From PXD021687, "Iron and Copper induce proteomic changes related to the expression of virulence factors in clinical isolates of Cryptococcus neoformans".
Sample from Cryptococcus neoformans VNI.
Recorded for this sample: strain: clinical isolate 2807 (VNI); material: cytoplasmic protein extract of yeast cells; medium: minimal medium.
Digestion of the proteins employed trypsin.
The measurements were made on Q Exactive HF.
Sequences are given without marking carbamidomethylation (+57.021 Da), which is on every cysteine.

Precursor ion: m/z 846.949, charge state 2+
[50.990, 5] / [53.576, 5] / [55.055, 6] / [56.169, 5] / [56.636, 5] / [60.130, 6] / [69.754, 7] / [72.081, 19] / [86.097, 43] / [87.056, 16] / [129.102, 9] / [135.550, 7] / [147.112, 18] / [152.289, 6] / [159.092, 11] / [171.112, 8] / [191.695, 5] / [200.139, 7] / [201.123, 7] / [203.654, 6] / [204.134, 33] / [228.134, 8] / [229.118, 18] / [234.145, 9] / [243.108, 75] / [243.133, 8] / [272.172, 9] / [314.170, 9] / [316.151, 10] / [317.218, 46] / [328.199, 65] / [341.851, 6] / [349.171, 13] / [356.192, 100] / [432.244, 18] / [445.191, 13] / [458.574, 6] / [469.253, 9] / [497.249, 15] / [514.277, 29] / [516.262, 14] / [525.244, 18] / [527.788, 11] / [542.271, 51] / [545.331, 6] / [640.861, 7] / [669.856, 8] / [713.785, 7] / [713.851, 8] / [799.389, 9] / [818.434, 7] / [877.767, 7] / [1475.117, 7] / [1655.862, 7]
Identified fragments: immonium V at 72.081, immonium L/I at 86.097, immonium N at 87.056, y1-H2O at 129.102, y1 at 147.112, immonium W at 159.092, LG internal at 171.112, NI-CO internal at 200.139, ID-CO internal at 201.123, y2 at 204.134, NI internal at 228.134, ID internal at 229.118, b3 at 243.108, y3 at 317.218, a4 at 328.199, b4 at 356.192, y4 at 432.244, a5 at 514.277, b5-NH3 at 525.244, y9^2 at 527.788, b5 at 542.271, y5 at 545.331, y7 at 818.434
Top candidate: GANIWPHVCIIDLGK - 99%
Formula: C77H121N21O20S
Calculated mass: 1691.8817 Da
Explained intensity: 72%
Backbone bonds with an ion: 10 of 14
Protein's organism: Cryptococcus neoformans
Order taken from the database: G1-N3, H7-V8, C9-I10